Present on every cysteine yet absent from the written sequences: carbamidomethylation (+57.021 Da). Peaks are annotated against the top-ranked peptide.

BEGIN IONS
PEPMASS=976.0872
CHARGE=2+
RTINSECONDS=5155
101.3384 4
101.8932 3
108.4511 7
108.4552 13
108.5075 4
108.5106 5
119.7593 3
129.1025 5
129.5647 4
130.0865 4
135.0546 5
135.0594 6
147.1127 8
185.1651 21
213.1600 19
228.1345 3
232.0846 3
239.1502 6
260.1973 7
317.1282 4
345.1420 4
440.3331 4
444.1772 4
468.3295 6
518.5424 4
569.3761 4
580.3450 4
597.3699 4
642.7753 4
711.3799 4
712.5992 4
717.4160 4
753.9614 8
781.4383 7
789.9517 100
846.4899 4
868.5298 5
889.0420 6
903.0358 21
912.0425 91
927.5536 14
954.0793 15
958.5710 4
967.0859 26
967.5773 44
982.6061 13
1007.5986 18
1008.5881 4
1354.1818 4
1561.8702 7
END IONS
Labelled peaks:
147.11: y1
260.20: y2
717.42: y6
927.55: y8
213.16: b2
468.33: b4
597.37: b5
868.53: b8
789.95: b14^2
846.49: b15^2
903.04: b16^2
129.10: y1-H2O
130.09: y1-NH3
580.35: b5-NH3
1007.60: b9-NH3
1561.87: b14-NH3
781.44: b14-NH3^2
185.17: a2
440.33: a4
569.38: a5
967.09: precursor-H2O^2
967.58: precursor-NH3^2
345.14: int. TQD
Candidates:
- LVVREVATRPLTQDLLK (99%)
Calculated mass: 1950.1626 Da; Mass error: -1.4 ppm; Bond coverage: 9 of 16; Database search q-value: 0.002; From protein: Villin-1 (Vil1, Q62468); Order not fixed by the main ion series: L1-V2, V3-R4, V6-T8, P10-L11, T12-D14

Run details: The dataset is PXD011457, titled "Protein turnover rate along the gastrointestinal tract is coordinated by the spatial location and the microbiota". In terms of species, the sample is from Mus musculus. Sample details: fraction: SAX fraction pH 11. Protease: trypsin. The fragments were produced by HCD.